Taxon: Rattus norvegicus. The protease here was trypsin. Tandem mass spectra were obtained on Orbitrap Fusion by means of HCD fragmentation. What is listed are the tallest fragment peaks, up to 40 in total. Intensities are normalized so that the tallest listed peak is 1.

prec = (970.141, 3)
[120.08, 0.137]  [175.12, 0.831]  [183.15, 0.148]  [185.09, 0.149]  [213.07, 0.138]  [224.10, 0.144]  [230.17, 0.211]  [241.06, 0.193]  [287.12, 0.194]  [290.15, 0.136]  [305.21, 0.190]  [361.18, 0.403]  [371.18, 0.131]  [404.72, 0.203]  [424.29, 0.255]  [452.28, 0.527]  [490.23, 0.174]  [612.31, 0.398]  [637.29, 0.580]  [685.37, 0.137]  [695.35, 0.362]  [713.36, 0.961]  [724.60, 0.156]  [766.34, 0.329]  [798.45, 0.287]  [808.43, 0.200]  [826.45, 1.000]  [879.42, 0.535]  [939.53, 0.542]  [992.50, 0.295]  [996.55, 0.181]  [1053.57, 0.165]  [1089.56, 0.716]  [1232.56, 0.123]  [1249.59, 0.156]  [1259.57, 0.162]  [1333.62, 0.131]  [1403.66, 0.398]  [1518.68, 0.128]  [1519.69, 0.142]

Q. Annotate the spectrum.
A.
y1 +R 175.12
y2 +D 290.15
y3 +A 361.18
y4 +E 490.23
y5 +F 637.29
y6 +E 766.34
y7 +L 879.42
y8 +I 992.50
y9 +P 1089.56
y10 +C[Carbamidomethyl] 1249.59
b1 +[TMTpro]-F 452.28
b2 +C[Carbamidomethyl] 612.31
b3 +T 713.36
b4 +L 826.45
b5 +L 939.53
b6 +G 996.55
b7 +G 1053.57
y10-NH3 1232.56
y12-CH4SO 1403.66
y13-CH4SO 1518.68
b3-H2O 695.35
b4-H2O 808.43
a1 424.29
a3 685.37
a4 798.45
int. C[Carbamidomethyl]PI 371.18
F immonium 120.08
tag ion 305.21
y13-CH4SO 13C 1519.69

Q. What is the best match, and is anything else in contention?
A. [TMTpro]-FC[Carbamidomethyl]TLLGGTTADAM[Oxidation]C[Carbamidomethyl]PILEFEADR, fairly confident

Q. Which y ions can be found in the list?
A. y1, y2, y3, y4, y5, y6, y7, y8, y9 and y10.

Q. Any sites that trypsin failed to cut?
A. Missed cleavages: none.

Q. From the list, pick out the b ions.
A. b1, b2, b3, b4, b5, b6 and b7.

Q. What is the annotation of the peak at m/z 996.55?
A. Peak at m/z 996.55, assigned b6: the first 6 residues (FCTLLG), charge 1+.